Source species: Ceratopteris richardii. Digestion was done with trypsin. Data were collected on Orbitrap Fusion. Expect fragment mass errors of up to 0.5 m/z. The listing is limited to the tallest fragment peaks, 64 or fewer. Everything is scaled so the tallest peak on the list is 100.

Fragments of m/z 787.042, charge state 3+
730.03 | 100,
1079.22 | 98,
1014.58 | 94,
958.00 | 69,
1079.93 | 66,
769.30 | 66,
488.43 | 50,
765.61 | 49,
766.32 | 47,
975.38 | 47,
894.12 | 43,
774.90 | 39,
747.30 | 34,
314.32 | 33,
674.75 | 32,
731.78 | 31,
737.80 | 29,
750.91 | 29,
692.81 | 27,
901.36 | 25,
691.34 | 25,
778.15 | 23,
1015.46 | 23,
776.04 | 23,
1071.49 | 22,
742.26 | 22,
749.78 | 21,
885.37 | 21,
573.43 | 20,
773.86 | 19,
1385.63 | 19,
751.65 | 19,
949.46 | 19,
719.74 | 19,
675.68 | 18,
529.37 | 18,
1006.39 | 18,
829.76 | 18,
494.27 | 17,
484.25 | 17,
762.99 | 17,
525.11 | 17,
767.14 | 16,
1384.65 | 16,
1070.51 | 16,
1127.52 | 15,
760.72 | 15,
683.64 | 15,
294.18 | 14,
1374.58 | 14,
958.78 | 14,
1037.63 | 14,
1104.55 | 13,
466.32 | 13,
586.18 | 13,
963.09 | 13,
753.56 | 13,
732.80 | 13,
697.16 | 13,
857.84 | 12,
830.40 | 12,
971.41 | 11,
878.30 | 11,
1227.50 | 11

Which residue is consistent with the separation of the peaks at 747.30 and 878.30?
The interval measures 131.00 and matches methionine (M), residue mass 131.04.

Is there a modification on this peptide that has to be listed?
No, none to report.

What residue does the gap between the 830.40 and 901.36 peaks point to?
Observed 70.96, residue mass 71.04, matched to alanine (A).

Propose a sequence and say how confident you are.
TTELQEQAPEKEPMTQDQQK (99%)

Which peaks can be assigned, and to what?
488.43 [y8²⁺], 573.43 [b5], 692.81 [b12²⁺], 719.74 [y18³⁺], 730.03 [y12²⁺], 747.30 [y6], 753.56 [y19³⁺], 765.61 [y13²⁺], 829.76 [y14²⁺], 830.40 [b7], 857.84 [b15²⁺], 878.30 [y7], 894.12 [y15²⁺], 901.36 [b8], 958.00 [y16²⁺], 975.38 [y8], 1014.58 [y17²⁺], 1079.22 [y18²⁺], 1104.55 [y9], 1127.52 [b10], 1384.65 [b12]

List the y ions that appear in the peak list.
y6, y7, y8, y9, y12, y13, y14, y15, y16, y17, y18 and y19.